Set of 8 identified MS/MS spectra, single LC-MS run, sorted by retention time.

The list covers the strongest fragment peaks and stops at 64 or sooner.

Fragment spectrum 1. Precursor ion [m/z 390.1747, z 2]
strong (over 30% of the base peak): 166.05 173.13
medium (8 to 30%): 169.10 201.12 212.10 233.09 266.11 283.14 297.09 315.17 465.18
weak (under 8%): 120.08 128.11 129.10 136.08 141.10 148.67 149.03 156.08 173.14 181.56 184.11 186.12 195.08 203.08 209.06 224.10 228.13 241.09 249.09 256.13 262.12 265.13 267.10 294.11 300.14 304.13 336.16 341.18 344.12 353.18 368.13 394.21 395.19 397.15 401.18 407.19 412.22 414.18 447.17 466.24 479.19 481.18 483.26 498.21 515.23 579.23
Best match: SINPAMM(ox) - 0.98
What each peak is:
a2: 173.13
y1: 166.05
int(NP): 212.10
y2: 297.09
int(NPA): 283.14
y2-CH4SO: 233.09
y4: 465.18
int(PA): 169.10
b3: 315.17
b2: 201.12
int(PA-CO): 141.10
y4-CH4SO: 401.18
int(PAM): 300.14
y5-CH4SO: 515.23
int(NP-CO): 184.11
b4: 412.22
y3: 368.13
int(NPAM): 414.18
y3-CH4SO: 304.13
b4-NH3: 395.19
b5: 483.26
int(IN): 228.13
y5: 579.23
b4-H2O: 394.21
int(AM): 203.08
y4-H2O: 447.17

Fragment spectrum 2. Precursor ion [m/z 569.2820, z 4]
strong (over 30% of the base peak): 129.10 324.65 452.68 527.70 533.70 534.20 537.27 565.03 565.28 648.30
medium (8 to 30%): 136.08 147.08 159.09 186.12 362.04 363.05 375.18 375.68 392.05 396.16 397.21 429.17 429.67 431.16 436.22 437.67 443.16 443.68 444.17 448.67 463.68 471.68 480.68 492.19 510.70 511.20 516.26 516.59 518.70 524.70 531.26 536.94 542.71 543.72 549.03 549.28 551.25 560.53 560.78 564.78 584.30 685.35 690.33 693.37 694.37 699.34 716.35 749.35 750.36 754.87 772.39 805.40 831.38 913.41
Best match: QDIKKPAEDEWGKTPDAM(ox)KA - 0.90
What each peak is:
y6: 648.30
precursor-NH3^4+: 565.03
y6^2+: 324.65
precursor-NH3^4+ isotope: 565.28
y19^4+: 537.27
y6-CH4SO: 584.30
y10^2+: 560.78
b13-NH3^2+: 754.87
precursor-H2O^4+: 564.78
y5: 551.25
y4: 436.22
b12-H2O^2+: 690.33
imm W: 159.09
y15^2+: 831.38
y7: 749.35
y7^2+: 375.18
b12^2+: 699.34
b14-NH3^2+: 805.40
int(DEW): 431.16
y7-CH4SO: 685.35

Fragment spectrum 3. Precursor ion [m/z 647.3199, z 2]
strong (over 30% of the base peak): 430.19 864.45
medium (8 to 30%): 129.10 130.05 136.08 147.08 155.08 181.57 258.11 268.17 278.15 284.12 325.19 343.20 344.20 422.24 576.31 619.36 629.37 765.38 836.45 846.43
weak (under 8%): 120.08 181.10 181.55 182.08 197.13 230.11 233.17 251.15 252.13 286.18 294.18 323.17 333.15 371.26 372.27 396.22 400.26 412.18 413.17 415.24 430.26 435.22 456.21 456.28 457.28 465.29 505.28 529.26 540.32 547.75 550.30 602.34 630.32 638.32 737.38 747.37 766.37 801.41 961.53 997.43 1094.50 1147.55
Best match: KYDGSTIVPGEQ - 0.90
What each peak is:
y4: 430.19
b8: 864.45
int(PGE): 284.12
y1: 147.08
b7: 765.38
y1-NH3: 130.05
y2-H2O: 258.11
b8-H2O: 846.43
int(PG): 155.08
a8: 836.45
imm Y: 136.08
y3: 333.15
y4-H2O: 412.18
y5: 529.26
b11: 1147.55
int(VP): 197.13
b7-H2O: 747.37
y4-NH3: 413.17
precursor-H2O^2+: 638.32

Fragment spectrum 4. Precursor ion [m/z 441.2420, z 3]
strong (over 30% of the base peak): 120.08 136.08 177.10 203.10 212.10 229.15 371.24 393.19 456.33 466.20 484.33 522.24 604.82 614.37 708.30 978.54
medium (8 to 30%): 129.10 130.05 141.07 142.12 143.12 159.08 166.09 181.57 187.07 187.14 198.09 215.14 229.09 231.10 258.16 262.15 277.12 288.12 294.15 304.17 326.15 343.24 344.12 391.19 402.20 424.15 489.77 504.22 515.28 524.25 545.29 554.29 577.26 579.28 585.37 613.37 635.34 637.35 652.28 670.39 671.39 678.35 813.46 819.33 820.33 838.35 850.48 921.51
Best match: ITEGASKRIAEF - 0.99
What each peak is:
imm F: 120.08
y9: 978.54
y11^2+: 604.82
y1: 166.09
y7: 850.48
y9^2+: 489.77
y10^2+: 554.29
y2-H2O: 277.12
y10-H2O^2+: 545.29
a2: 187.14
b2: 215.14
int(TEG): 288.12
y8: 921.51

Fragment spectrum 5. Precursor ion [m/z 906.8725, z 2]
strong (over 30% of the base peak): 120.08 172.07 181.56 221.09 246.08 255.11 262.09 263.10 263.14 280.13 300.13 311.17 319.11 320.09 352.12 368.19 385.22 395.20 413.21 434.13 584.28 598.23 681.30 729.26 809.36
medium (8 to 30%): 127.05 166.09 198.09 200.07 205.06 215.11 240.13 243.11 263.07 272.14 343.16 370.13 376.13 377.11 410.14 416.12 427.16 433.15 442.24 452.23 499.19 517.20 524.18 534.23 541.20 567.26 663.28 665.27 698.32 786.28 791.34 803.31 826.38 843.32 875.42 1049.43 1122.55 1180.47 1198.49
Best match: GGGAGLGNNQGSNMGGGM(ox)NF - 0.99
What each peak is:
a6: 385.22
int(GM(ox)N): 319.11
b5: 300.13
y2: 280.13
b6-H2O: 395.20
y6: 598.23
int(M(ox)N): 262.09
y2-NH3: 263.10
b6: 413.21
b3: 172.07
imm F: 120.08
b10-NH3: 809.36
b8: 584.28
y7: 729.26
b9-NH3: 681.30
a4: 215.11
b7-H2O: 452.23
b14-NH3: 1198.49
b8-NH3: 567.26
y3: 427.16
y6-CH4SO: 534.23
b10: 826.38
int(GM(ox)): 205.06
a5: 272.14
b9: 698.32
b4: 243.11
y8: 843.32
int(GGM(ox)N): 376.13
y3-NH3: 410.14
y1: 166.09
y7-CH4SO: 665.27
y5: 541.20
y5-NH3: 524.18

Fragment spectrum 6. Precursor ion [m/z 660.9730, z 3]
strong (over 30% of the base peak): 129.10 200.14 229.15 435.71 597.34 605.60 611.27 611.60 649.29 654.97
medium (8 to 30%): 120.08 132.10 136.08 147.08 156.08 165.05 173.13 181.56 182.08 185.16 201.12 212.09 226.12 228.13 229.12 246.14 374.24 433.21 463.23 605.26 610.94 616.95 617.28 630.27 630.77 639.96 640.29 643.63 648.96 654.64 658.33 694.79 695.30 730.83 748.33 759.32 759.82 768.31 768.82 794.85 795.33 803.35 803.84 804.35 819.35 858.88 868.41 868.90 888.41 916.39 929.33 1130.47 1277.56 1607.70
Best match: EDKFRPDMEEEEAKNL via the M+1 peak - 0.99
What each peak is:
precursor-NH3^3+: 654.97
b7-H2O^2+: 435.71
y2: 246.14
precursor-H2O^3+: 654.64
b13^2+ isotope: 804.35
y2-NH3: 229.12
b12-H2O^2+ isotope: 759.82
b12-H2O^2+: 759.32
b11-NH3^2+: 695.30
b11-H2O^2+: 694.79
y14^2+ isotope: 868.90
b10-NH3^2+: 630.77
y3: 374.24
y2-H2O: 228.13
imm F: 120.08
b14-H2O^2+: 858.88
b10: 1277.56
b5-H2O: 658.33
b13^2+: 803.84
b7: 888.41
b13-H2O^2+: 794.85
b13-NH3^2+: 795.33
y14^2+: 868.41
b12^2+: 768.31
y12^2+: 730.83
b15-NH3^2+: 916.39
y1: 132.10
b9-H2O: 1130.47
b10-H2O^2+: 630.27

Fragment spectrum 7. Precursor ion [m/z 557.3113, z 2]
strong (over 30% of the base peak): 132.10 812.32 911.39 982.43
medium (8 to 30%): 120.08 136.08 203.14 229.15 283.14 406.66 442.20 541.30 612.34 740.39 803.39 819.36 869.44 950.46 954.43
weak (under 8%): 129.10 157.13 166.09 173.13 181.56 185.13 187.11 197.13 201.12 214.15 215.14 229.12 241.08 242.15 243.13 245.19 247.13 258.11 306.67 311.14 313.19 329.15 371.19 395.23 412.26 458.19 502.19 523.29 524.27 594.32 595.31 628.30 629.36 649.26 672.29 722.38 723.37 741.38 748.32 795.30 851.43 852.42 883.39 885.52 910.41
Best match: QIAVEAQEIL - 0.99
What each peak is:
y1: 132.10
b5: 541.30
b8: 869.44
b7: 740.39
b6: 612.34
b8-NH3: 852.42
b2: 242.15
b8-H2O: 851.43
y2: 245.19
int(EAQ-H2O): 311.14
b7-H2O: 722.38
b5-NH3: 524.27
b3: 313.19
b4-NH3: 395.23
b4: 412.26
int(EAQ): 329.15
b5-H2O: 523.29
b6-H2O: 594.32
int(QEI): 371.19
a2: 214.15
b6-NH3: 595.31
b7-NH3: 723.37
int(EAQE): 458.19

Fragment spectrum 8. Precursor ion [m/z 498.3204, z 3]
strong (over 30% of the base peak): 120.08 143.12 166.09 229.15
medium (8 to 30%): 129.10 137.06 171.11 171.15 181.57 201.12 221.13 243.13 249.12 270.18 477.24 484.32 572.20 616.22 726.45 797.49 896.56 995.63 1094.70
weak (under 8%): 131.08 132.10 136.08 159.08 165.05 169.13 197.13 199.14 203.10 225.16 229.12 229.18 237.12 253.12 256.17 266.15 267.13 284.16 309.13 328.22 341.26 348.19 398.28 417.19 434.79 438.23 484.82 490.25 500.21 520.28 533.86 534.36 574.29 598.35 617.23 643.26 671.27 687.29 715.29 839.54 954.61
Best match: GIVVGIKVDKGVVPL - 0.99
What each peak is:
y2: 229.15
a2: 143.12
b3: 270.18
b2: 171.11
y1: 132.10
int(VVG): 256.17
int(IKV): 341.26
y3: 328.22
int(VGIK): 398.28

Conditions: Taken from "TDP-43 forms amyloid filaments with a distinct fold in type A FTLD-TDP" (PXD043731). Sample source (organism): Homo sapiens. The proteins underwent chymotrypsin digestion. Acquired on Orbitrap Eclipse with HCD.